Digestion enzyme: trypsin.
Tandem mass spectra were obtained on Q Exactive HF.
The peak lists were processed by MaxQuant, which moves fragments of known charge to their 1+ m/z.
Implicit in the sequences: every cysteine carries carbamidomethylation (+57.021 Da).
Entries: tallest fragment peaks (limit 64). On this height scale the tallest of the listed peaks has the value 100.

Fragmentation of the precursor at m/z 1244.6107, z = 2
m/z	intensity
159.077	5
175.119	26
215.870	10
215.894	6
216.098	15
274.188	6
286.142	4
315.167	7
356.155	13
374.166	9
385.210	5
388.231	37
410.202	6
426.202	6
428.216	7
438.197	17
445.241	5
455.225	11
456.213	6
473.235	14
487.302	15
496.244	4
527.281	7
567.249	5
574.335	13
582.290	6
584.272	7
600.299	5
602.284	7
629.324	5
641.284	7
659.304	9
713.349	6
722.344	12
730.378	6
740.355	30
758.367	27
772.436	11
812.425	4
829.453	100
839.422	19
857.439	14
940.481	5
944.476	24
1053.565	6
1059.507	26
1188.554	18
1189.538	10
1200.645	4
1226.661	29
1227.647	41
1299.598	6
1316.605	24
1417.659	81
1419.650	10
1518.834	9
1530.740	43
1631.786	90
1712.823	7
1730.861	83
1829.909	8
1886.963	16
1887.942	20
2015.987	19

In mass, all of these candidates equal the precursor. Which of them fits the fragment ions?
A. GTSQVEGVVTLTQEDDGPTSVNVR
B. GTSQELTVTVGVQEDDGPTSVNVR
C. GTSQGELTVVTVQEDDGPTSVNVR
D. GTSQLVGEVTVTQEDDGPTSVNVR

A fits best. For the b and y ions, the match counts are 25 for A, 13 for B, 13 for C and 14 for D.

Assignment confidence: almost certain, 99%
Ion assignments:
159.08 → b2
175.12 → y1
216.10 → int(SQ)
274.19 → y2
286.14 → int(VEG)
315.17 → int(SQV)
356.16 → b4-H2O
374.17 → b4
385.21 → int(VEGV)
388.23 → y3
445.24 → a5
455.23 → b5-H2O
456.21 → b5-NH3
473.24 → b5
487.30 → y4
574.34 → y5
584.27 → b6-H2O
602.28 → b6
641.28 → b7-H2O
659.30 → b7
730.38 → a8
740.36 → b8-H2O
758.37 → b8
772.44 → y7
812.43 → y8-NH3
829.45 → y8
839.42 → b9-H2O
857.44 → b9
940.48 → b10-H2O
944.48 → y9
1053.57 → b11-H2O
1059.51 → y10
1188.55 → y11
1299.60 → y12-NH3
1316.61 → y12
1417.66 → y13
1530.74 → y14
1631.79 → y15
1712.82 → y16-H2O
1730.86 → y16
1829.91 → y17
1886.96 → y18
2015.99 → y19